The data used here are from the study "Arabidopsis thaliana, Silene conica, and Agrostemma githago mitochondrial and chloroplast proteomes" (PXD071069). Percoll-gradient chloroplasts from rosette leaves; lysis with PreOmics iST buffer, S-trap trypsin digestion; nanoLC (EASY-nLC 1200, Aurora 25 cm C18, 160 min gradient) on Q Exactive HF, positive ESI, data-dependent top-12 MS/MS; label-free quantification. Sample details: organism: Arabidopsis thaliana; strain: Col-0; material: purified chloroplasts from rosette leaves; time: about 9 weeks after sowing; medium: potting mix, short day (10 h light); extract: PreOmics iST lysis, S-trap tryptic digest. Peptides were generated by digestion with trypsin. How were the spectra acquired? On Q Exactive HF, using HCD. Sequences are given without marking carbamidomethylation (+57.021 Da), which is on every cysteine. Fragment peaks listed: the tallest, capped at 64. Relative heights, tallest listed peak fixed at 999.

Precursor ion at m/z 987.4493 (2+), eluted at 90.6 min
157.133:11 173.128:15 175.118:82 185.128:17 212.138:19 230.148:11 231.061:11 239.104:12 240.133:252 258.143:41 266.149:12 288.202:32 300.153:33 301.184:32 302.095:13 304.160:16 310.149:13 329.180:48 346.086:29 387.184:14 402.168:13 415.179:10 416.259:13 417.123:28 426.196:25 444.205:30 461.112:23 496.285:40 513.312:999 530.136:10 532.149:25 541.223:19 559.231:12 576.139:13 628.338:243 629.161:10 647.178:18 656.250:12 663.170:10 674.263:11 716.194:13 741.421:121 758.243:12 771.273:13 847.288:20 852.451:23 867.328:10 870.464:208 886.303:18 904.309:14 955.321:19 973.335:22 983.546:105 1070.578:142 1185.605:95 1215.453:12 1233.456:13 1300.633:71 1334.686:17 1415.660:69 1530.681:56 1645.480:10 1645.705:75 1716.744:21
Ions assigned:
175.12: y1
288.20: y2
416.26: y3
513.31: y4
628.34: y5
741.42: y6
870.46: y7
983.55: y8
1070.58: y9
1185.61: y10
1300.63: y11
1415.66: y12
1530.68: y13
1645.71: y14
1716.74: y15
258.14: b3
329.18: b4
444.21: b5
559.23: b6
674.26: b7
904.31: b9
496.29: y4-NH3
852.45: y7-H2O
240.13: b3-H2O
426.20: b5-H2O
541.22: b6-H2O
656.25: b7-H2O
771.27: b8-H2O
886.30: b9-H2O
973.34: b10-H2O
1215.45: b12-H2O
230.15: a3
301.18: a4
157.13: internal LA-CO
185.13: internal LA
231.06: internal DD
300.15: internal LAD
302.10: internal ADD
346.09: internal DDD
387.18: internal SLAD
415.18: internal LADD
417.12: internal ADDD
461.11: internal DDDD
Sequences that fit: {"GSLADDDDDSLEIDPQLR": 0.99}
PTMs: none | Formula: C80H128N22O36 | Calculated mass: 1972.8862 Da | Explained intensity: 91% | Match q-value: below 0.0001 | Measured neutral mass: 1972.884 Da | Residues the ladder does not order: G1-L3